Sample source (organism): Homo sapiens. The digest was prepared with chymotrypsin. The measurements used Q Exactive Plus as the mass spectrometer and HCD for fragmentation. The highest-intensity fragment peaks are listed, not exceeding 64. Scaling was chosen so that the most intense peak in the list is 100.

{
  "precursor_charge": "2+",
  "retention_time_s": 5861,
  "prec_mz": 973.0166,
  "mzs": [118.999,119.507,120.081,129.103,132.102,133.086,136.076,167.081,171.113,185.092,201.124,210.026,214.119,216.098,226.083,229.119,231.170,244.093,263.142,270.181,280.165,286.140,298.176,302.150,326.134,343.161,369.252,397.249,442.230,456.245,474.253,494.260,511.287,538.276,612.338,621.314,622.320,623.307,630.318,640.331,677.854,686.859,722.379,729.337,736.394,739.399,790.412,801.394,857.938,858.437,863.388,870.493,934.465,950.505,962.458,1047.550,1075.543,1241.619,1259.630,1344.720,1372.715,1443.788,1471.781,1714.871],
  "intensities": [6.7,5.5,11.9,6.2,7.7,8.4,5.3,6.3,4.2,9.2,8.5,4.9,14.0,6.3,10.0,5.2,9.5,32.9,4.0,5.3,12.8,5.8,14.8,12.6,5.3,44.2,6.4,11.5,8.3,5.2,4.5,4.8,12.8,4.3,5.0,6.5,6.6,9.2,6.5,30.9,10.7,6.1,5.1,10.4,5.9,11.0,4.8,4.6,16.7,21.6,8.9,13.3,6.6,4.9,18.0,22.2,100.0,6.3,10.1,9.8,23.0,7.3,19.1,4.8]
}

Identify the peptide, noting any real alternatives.
GLDYEERVLPSIVNEVL
Match confidence: 99%

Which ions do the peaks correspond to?
y1 = 132.102, y2 = 231.170, y4 = 474.253, y8 = 870.493, b2 = 171.113, b3 = 286.140, b7 = 863.388, b8 = 962.458, b9 = 1075.543, b9^2 = 538.276, b11 = 1259.630, b11^2 = 630.318, b12 = 1372.715, b12^2 = 686.859, b13 = 1471.781, b13^2 = 736.394, b15 = 1714.871, b15^2 = 857.938, y4-H2O = 456.245, b11-H2O = 1241.619, b11-H2O^2 = 621.314, b12-H2O^2 = 677.854, a8 = 934.465, a9 = 1047.550, a12 = 1344.720, a13 = 1443.788, int. PS-H2O = 167.081, int. PS = 185.092, int. SI = 201.124, int. VN = 214.119, int. NE-CO = 216.098, int. NE-H2O = 226.083, int. LD = 229.119, int. NE = 244.093, int. LPS-H2O = 280.165, int. LPS = 298.176, int. VNE = 343.161, int. VNEV = 442.230, int. PSIVN = 511.287, int. PSIVNE = 640.331, imm(Y) = 136.076, b15^2 13C = 858.437

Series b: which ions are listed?
b2, b3, b7, b8, b9, b11, b12, b13 and b15.

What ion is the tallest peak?
The signal at m/z 1075.543 corresponds to b9, namely the first 9 residues (GLDYEERVL), charge 1+.

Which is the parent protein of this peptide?
Prohibitin-2 (PHB2, Q99623), residues 125 to 141.